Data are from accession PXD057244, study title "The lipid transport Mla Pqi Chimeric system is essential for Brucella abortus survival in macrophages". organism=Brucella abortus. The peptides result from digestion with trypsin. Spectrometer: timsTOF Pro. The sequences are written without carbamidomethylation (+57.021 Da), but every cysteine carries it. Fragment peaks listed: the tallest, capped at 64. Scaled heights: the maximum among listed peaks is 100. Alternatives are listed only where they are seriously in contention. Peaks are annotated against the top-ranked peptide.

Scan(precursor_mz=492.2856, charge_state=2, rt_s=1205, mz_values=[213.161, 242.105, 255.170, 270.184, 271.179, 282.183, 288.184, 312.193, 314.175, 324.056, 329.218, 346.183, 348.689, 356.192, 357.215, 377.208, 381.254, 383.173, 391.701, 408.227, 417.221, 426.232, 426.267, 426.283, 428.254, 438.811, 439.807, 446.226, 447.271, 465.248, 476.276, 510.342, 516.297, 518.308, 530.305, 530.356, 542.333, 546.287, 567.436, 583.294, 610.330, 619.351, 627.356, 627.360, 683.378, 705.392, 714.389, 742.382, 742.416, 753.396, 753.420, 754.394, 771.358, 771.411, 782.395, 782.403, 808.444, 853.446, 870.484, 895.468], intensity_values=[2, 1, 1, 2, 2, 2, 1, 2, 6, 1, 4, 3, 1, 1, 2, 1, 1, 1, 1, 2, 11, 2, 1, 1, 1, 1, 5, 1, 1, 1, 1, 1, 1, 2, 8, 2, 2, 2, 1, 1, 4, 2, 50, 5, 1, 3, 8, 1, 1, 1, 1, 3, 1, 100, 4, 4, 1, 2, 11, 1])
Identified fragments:
346.183,y3
417.221,y4
530.305,y5
627.356,y6
714.389,y7
771.411,y8
870.484,y9
213.161,b2
270.184,b3
357.215,b4
610.330,y6-NH3
348.689,y7-H2O²⁺
753.396,y8-H2O
754.394,y8-NH3
377.208,y8-H2O²⁺
853.446,y9-NH3
329.218,a4
282.183,PLA internal
356.192,LAGN internal
Assignment: IVGSPLAGNR (99%)
Mods: none
Calculated monoisotopic mass: 982.5560 Da
Precursor error: +0.7 ppm
Share of listed intensity explained: 75%
Bonds covered: 7 of 9
Source protein: 3-deoxy-manno-octulosonate cytidylyltransferase (kdsB, Q57FX6)
Order taken from the database: G8-R10